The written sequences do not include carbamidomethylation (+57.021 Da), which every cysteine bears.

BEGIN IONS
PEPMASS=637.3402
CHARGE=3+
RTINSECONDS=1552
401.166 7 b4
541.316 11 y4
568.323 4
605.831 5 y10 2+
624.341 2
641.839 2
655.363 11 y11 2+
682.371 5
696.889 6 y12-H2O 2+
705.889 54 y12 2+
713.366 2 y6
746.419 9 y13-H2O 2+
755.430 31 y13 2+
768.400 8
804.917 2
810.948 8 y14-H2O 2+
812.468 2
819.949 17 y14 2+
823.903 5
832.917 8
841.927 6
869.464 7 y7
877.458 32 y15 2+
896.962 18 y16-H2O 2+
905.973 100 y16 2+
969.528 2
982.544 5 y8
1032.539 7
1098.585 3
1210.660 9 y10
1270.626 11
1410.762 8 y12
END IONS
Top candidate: VGDEVTVEVLRGDHKEK
Estimated confidence: 99%
Other possibilities: nothing close
Theoretical neutral mass: 1908.9905 Da
Error: +4.3 ppm
Matched intensity: 83%
Observed mass: 1908.999 Da
Residues the ladder does not order: E8-V9, G12-D13, H14-K17

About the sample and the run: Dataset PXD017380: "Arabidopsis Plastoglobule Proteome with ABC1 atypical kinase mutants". The origin of the sample is Arabidopsis thaliana. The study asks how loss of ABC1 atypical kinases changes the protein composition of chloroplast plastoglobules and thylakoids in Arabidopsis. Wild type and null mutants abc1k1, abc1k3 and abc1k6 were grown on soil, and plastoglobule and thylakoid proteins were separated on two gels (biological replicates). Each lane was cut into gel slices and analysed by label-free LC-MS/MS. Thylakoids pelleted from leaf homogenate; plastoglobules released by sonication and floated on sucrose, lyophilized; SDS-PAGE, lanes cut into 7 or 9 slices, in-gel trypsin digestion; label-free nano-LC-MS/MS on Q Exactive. The digesting enzyme was trypsin. Instrument: Q Exactive.